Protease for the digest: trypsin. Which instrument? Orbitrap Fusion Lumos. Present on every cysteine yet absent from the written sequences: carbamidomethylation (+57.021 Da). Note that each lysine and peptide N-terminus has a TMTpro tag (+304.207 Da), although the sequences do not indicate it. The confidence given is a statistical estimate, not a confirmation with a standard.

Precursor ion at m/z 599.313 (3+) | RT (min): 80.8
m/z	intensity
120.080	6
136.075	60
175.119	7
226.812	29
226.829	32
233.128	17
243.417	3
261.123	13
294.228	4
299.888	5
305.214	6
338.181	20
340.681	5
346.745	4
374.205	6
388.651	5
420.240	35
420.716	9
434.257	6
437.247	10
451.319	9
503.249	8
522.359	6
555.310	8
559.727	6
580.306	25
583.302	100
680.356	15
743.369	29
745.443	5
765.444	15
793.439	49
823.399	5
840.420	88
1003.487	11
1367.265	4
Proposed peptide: DYPLYPYLEYR
Conf.: 99%
Chemical formula: C81[13C]7H123N15[15N]2O23
Matched intensity: 79%
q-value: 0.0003
Observed mass: 1794.917 Da
Labelled peaks: 136.075 imm(Y) | 175.119 y1 | 233.128 int. YP-CO | 261.123 int. YP | 305.214 cleaved tag | 338.181 y2 | 374.205 int. YPL | 420.240 b1 | 420.716 y6 2+ | 503.249 int. PYLE | 555.310 a2 | 580.306 y4 | 583.302 b2 | 680.356 b3 | 743.369 y5 | 765.444 a4 | 793.439 b4 | 823.399 y6-NH3 | 840.420 y6 | 1003.487 y7